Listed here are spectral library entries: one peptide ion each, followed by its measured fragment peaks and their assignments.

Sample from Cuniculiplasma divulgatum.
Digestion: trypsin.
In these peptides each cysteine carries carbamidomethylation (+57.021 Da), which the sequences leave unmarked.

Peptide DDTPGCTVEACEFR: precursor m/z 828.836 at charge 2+
185.162 17
261.140 24
332.107 11 b3
413.265 16
487.309 37
491.252 38
611.260 11 y4
665.287 11
682.301 22 y5
720.833 19
787.905 43
795.905 19
811.342 46 y6
813.349 10
820.841 13
839.828 21
843.924 11
910.412 26 y7
1002.487 17
1011.461 31 y8
1171.491 17 y9
1222.565 14
1223.586 11
1228.512 40 y10
1325.564 37 y11
1351.619 14
1656.668 999 precursor
Assignment confidence: confident, 99%

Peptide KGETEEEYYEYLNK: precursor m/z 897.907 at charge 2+
136.072 517
186.084 71
244.124 36
261.152 115 y2
262.147 140
265.117 79
282.179 44
293.110 98
299.137 33
299.169 56
324.225 34
374.237 69 y3
406.206 34
456.174 42 int. EYY
496.737 53 y7++
497.247 60
500.899 34
522.772 109
523.270 121
532.260 104
535.270 33
537.303 175 y4
538.265 116
545.252 83
545.256 58 b5
575.325 75
576.310 53
605.914 42
612.590 60
616.577 63
616.656 60
616.984 47
633.359 40
638.927 43
639.312 346
641.264 29
666.348 220 y5
674.301 141 b6
754.339 495
761.354 121
785.330 28 b7-H2O
803.346 427 b7
807.389 30
809.388 86
829.420 431 y6
847.423 28
879.418 32
889.954 63
890.439 60
899.910 60
906.455 98
908.898 29
909.893 35
941.898 69
966.411 317 b8
981.469 142
982.458 53
992.481 108 y7
1055.469 131
1129.489 30 b9
1258.505 48
1258.516 53 b10
1687.626 30
1794.812 999 precursor
Assignment confidence: confident, 99%